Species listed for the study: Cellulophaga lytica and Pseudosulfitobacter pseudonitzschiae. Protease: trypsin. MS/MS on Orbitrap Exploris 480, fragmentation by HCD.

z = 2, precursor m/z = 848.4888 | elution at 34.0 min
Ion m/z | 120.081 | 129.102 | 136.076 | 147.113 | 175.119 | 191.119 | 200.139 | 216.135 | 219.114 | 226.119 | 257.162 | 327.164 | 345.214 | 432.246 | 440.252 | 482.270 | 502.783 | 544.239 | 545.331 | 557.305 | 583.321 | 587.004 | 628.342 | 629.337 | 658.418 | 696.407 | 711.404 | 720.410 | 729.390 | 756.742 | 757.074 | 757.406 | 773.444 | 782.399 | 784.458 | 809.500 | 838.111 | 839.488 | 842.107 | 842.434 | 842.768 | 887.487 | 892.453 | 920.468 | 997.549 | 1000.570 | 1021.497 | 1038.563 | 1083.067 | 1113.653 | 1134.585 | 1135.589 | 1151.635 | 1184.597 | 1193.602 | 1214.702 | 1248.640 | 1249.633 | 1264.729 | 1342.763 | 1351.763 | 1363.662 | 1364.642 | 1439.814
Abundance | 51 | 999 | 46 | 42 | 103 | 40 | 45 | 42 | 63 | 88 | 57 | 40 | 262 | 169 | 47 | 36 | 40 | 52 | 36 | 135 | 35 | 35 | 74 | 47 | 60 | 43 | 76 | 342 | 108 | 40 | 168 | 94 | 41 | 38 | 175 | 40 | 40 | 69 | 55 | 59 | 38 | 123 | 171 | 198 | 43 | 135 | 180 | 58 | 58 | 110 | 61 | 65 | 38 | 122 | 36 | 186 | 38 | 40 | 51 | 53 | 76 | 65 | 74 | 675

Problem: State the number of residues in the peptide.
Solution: It has 16 residues.

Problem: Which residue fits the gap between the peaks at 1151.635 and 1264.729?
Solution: The difference is 113.094, which corresponds to leucine or isoleucine (L/I), residue mass 113.084.

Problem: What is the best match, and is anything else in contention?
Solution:
#1 GAKPQTLINDILSPTK, 99%

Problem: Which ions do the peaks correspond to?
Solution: y1-H2O 129.102, y1 147.113, int AK 200.139, int PQ 226.119, b3 257.162, y3 345.214, y4 432.246, int PQTL 440.252, b5 482.270, y5 545.331, b6 583.321, y6 658.418, b7 696.407, y13-H2O++ 711.404, y13++ 720.410, y7 773.444, y14++ 784.458, prec-H2O++ 839.488, y8 887.487, y9 1000.570, b10 1038.563, y10 1113.653, b11 1151.635, y11 1214.702, b12 1264.729, y12 1342.763, b13 1351.763, y13 1439.814

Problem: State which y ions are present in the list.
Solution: y1, y3, y4, y5, y6, y7, y8, y9, y10, y11, y12, y13 and y14.